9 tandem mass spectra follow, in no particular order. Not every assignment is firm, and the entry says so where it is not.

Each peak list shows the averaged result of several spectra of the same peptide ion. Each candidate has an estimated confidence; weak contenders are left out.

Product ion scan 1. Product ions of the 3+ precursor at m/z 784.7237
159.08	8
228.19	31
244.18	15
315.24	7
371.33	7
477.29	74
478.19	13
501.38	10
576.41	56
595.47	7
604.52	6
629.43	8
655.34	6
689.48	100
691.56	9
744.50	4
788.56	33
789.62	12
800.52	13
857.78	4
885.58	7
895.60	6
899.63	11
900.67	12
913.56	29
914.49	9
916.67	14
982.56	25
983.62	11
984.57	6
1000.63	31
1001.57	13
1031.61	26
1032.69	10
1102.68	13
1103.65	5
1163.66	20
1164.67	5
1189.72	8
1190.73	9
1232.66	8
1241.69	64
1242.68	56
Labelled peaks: 477.29 -> y5; 576.41 -> y6 +V; 689.48 -> y7 +L; 788.56 -> y8 +V; 916.67 -> y9 +Q; 1031.61 -> y10 +D; 1102.68 -> y11 +A; 1189.72 -> y12 +S; 595.47 -> y12 2+; 371.33 -> b3 +KLE; 629.43 -> b5 +EE; 315.24 -> b5 2+; 800.52 -> b7 +NG; 913.56 -> b8 +L; 1000.63 -> b9 +S; 1163.66 -> b10 +Y; 899.63 -> y9-NH3; 895.60 -> b8-H2O; 1232.66 -> b11-H2O; 885.58 -> a8; 478.19 -> y5 M+1; 789.62 -> y8 M+1; 914.49 -> b8 M+1; 1001.57 -> b9 M+1; 1032.69 -> y10 M+1; 1164.67 -> b10 M+1
Best candidate: KLEEENGLSYSADQVLVSN[+0.9840]GAK [0.99]
Modified residues: deamidation on N19; Cleavages seen: 13 of 21; Order not fixed by the main ion series: K1-E3, N6-G7, S18-K22

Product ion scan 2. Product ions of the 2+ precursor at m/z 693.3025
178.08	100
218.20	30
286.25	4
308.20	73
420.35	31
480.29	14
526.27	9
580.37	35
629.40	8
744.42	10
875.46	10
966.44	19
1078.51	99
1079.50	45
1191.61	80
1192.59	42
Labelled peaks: 218.20 -> y2 +AK; 420.35 -> y4 +MA; 580.37 -> y5 +C[+57.0215]; 1078.51 -> y9; 1191.61 -> y10 +L; 308.20 -> b3 +GHL; 480.29 -> b5 +GD; 966.44 -> b8 +YYC[+57.0215]; 1079.50 -> y9 M+1; 1192.59 -> y10 M+1
Best candidate: GHLGDYYC[+57.0215]MAAK [0.99]
Modified residues: carbamidomethylation on C8; Cleavages seen: 6 of 11; Order not fixed by the main ion series: G1-H2, G4-D5, M9-A10, A11-K12

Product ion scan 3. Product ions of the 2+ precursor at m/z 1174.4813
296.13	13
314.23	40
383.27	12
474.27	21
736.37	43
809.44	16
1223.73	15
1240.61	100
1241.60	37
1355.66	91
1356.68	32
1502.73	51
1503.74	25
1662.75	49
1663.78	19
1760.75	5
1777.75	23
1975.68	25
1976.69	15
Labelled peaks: 1240.61 -> y11; 1355.66 -> y12 +D; 1502.73 -> y13 +F; 1662.75 -> y14 +C[+57.0215]; 1777.75 -> y15 +D; 1975.68 -> y17 +PT; 1760.75 -> y15-NH3; 1241.60 -> y11 M+1; 1356.68 -> y12 M+1; 1503.74 -> y13 M+1; 1663.78 -> y14 M+1; 1976.69 -> y17 M+1
Best candidate: GDLSPTDC[+57.0215]FDC[+57.0215]GTNAGQDVYR [0.90]
Modified residues: carbamidomethylation on C8 and carbamidomethylation on C11; Cleavages seen: 6 of 20; Order not fixed by the main ion series: G1-S4, P5-T6, C11-R21

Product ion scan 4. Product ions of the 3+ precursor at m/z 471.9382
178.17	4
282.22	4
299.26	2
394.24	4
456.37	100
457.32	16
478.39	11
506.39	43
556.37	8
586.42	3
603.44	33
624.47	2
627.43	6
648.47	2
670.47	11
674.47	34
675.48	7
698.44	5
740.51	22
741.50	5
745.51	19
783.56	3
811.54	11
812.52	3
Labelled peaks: 456.37 -> y4; 603.44 -> y5 +F; 674.47 -> y6 +A; 745.51 -> y7 +A; 506.39 -> b5; 740.51 -> b7 +YA; 811.54 -> b8 +A; 586.42 -> y5-NH3; 478.39 -> a5; 457.32 -> y4 M+1; 675.48 -> y6 M+1; 741.50 -> b7 M+1; 812.52 -> b8 M+1
Best candidate: HIAALYAAFPAIR [0.90]
Modified residues: none; Cleavages seen: 5 of 12; Order not fixed by the main ion series: H1-L5, P10-R13

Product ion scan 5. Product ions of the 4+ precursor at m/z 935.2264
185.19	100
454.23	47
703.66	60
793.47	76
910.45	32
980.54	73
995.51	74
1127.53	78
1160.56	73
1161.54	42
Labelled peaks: 793.47 -> y7; 185.19 -> b2 +LA; 995.51 -> b10
Best candidate: LAAFSAAYAELESVLSGLNVLVETYFADVPAESYK [0.60]

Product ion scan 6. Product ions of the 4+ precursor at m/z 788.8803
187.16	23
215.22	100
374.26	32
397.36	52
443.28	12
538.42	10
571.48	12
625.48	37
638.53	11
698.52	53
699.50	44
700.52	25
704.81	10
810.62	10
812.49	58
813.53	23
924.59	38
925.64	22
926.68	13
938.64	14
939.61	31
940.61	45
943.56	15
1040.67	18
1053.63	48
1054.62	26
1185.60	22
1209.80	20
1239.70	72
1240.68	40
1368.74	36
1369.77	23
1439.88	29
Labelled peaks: 397.36 -> y3 +HLK; 625.48 -> y5 +EV; 924.59 -> y7 +IW; 1053.63 -> y8 +E; 1239.70 -> y10 +GE; 1368.74 -> y11 +E; 1439.88 -> y12 +A; 374.26 -> b3 +IEM; 1185.60 -> b11; 704.81 -> b14-H2O 2+; 215.22 -> a2; 925.64 -> y7 M+1; 1054.62 -> y8 M+1; 1240.68 -> y10 M+1; 1369.77 -> y11 M+1
Best candidate: IEMVTTDSHGNVAAWTAEGEEIWEVHLK [0.90]
Modified residues: none; Cleavages seen: 9 of 27; Order not fixed by the main ion series: I1-M3, V4-N11, V12-T16, G19-E20, I22-W23, E24-V25, H26-K28

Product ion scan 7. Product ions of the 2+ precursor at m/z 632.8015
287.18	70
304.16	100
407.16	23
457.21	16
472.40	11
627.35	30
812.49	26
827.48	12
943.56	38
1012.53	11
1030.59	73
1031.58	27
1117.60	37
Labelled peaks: 943.56 -> y8; 472.40 -> y8 2+; 1030.59 -> y9 +S; 1117.60 -> y10 +S; 812.49 -> y7-H2O; 1012.53 -> y9-H2O; 304.16 -> b3-H2O; 1031.58 -> y9 M+1
Best candidate: FSSISWTHDGK [0.90]
Modified residues: none; Cleavages seen: 3 of 10; Order not fixed by the main ion series: I4-K11

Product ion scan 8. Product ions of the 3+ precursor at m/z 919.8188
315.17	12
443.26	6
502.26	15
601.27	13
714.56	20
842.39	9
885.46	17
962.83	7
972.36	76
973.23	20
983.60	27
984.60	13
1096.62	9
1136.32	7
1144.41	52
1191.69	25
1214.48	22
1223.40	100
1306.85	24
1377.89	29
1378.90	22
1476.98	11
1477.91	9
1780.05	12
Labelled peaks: 502.26 -> y4; 601.27 -> y5 +V; 714.56 -> y6 +L; 983.60 -> y9 +VGL; 1191.69 -> y11 +HA; 1306.85 -> y12 +D; 1377.89 -> y13 +A; 1476.98 -> y14 +V; 1780.05 -> y17 +STD; 972.36 -> y18 2+ +Y; 1144.41 -> y22 2+; 1223.40 -> y24 2+ +AS; 1214.48 -> y24-H2O 2+; 984.60 -> y9 M+1; 1378.90 -> y13 M+1; 1477.91 -> y14 M+1
Best candidate: GVGVASSGTVYSTDVADHAVGLLVDVLR [0.90]
Modified residues: none; Cleavages seen: 12 of 27; Order not fixed by the main ion series: G1-V4, A5-S6, S7-V10, S12-D14, H18-A19, V20-L22, D25-R28

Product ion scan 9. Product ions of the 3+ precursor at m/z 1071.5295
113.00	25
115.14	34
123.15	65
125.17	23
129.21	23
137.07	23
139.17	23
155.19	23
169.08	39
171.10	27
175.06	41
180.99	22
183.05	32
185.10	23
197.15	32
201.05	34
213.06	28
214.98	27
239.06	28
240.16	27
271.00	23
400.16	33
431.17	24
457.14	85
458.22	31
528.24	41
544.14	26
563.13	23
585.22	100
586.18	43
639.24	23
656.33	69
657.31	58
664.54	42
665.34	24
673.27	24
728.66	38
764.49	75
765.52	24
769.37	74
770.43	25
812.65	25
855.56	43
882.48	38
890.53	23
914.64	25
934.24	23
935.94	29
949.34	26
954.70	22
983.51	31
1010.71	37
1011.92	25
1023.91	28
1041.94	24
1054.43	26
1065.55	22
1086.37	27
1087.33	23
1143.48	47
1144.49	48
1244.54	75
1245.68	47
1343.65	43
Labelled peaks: 175.06 -> y1 +R; 400.16 -> y3 +PQ; 457.14 -> y4 +G; 528.24 -> y5 +A; 585.22 -> y6 +G; 656.33 -> y7 +A; 769.37 -> y8 +L; 882.48 -> y9 +I; 983.51 -> y10 +T; 1143.48 -> y11 +C[+57.0215]; 1244.54 -> y12 +T; 1343.65 -> y13 +V; 171.10 -> b2 +IG; 544.14 -> b5 +DEE; 1086.37 -> b10; 855.56 -> b16-H2O 2+; 639.24 -> b6-H2O or y7-NH3; 1065.55 -> precursor-H2O 3+; 458.22 -> y4 M+1; 586.18 -> y6 M+1; 770.43 -> y8 M+1; 1087.33 -> b10 M+1; 1245.68 -> y12 M+1
Best candidate: IGDEEIDENALEQALSAAVTC[+57.0215]TILAGAGPQR [0.99]
Modified residues: carbamidomethylation on C21; Cleavages seen: 15 of 30; Order not fixed by the main ion series: I1-G2, D3-E5, I6-A10, L11-A18, P29-Q30

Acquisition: The biological material was derived from Zea mays. Fragmented using HCD. Fragment masses are of low resolution, good to about 0.5 m/z.